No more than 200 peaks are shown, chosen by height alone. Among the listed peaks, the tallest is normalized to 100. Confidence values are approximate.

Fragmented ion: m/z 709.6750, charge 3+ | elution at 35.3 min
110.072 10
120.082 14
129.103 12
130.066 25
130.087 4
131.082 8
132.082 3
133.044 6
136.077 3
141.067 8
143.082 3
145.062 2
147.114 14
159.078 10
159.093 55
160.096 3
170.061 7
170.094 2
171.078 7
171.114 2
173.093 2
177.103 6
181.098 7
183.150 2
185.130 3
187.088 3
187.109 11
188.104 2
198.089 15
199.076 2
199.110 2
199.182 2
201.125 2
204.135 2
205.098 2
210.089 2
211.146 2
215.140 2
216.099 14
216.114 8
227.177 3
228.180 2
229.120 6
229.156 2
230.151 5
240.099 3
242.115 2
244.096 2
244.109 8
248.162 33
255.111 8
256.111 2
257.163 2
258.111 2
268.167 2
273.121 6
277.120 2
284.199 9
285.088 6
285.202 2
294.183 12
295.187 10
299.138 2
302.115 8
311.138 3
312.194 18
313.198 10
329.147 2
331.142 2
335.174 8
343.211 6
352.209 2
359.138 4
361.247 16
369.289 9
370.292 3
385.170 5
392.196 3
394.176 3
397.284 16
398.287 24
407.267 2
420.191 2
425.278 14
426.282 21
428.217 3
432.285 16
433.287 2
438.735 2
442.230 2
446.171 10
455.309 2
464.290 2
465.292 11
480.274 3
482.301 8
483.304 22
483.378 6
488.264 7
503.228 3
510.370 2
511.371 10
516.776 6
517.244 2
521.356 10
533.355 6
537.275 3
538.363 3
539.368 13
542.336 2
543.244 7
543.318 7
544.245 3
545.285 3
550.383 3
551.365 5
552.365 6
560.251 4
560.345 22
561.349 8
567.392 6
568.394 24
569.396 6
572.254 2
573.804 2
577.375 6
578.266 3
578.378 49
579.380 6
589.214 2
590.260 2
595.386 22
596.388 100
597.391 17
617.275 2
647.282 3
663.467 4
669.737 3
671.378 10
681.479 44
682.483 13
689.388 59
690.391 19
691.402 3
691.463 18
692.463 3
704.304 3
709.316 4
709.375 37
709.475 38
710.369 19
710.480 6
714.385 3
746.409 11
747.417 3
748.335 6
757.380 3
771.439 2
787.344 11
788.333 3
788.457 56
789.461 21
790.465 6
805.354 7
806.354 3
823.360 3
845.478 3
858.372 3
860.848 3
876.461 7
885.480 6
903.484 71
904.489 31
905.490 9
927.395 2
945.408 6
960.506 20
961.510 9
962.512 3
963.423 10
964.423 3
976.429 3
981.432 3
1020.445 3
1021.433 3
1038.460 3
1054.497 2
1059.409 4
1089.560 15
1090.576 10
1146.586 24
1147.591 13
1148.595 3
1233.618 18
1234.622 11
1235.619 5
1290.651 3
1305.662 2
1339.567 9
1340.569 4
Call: [Carbamidomethyl]-GTGFGTGSTASGWDVEQALTK, possible, 40%
Observed mass: 2126.003 Da
Fragment ions: [(120.082, "immonium F"), (129.103, "y1-H2O"), (130.087, "y1-NH3"), (147.114, "y1"), (159.093, "immonium W"), (160.096, "immonium W 13C"), (188.104, "a2"), (198.089, "b2-H2O"), (216.099, "b2"), (230.151, "y2-H2O"), (248.162, "y2"), (255.111, "b3-H2O"), (273.121, "b3"), (311.138, "internal EQA-H2O"), (329.147, "internal EQA"), (331.142, "internal SGW"), (359.138, "internal GWD"), (361.247, "y3"), (392.196, "a4"), (420.191, "b4"), (428.217, "internal VEQA"), (432.285, "y4"), (433.287, "y4 13C"), (442.230, "internal EQAL"), (446.171, "internal SGWD"), (542.336, "y5-H2O"), (543.318, "y5-NH3"), (545.285, "y9²⁺"), (560.251, "b6-H2O"), (560.345, "y5"), (561.349, "y5 13C"), (578.266, "b6"), (617.275, "b7-H2O"), (671.378, "y6-H2O"), (689.388, "y6"), (690.391, "y6 13C"), (704.304, "b8-H2O"), (788.457, "y7"), (789.461, "y7 13C"), (790.465, "y7 13C2"), (805.354, "b9-H2O"), (806.354, "b9-H2O 13C"), (823.360, "b9"), (885.480, "y8-H2O"), (903.484, "y8"), (904.489, "y8 13C"), (905.490, "y8 13C2"), (963.423, "b11-H2O"), (964.423, "b11-H2O 13C"), (981.432, "b11"), (1020.445, "b12-H2O"), (1038.460, "b12"), (1089.560, "y9"), (1146.586, "y10"), (1147.591, "y10 13C"), (1148.595, "y10 13C2"), (1233.618, "y11"), (1234.622, "y11 13C"), (1235.619, "y11 13C2"), (1339.567, "b14"), (1340.569, "b14 13C")]

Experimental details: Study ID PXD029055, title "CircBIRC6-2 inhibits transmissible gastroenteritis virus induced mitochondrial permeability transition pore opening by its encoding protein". The sample was obtained from Sus scrofa domesticus. Experimental condition: strain: IPEC-J2; material: cells; genotype: overexpression of Flag-BIRC6-236aa; treatment: TGEV infection; dose: 1 MOI; time: 12 h after infection. Enzyme: trypsin. Mass spectrometer: Orbitrap Fusion Lumos. Fragmentation method: HCD.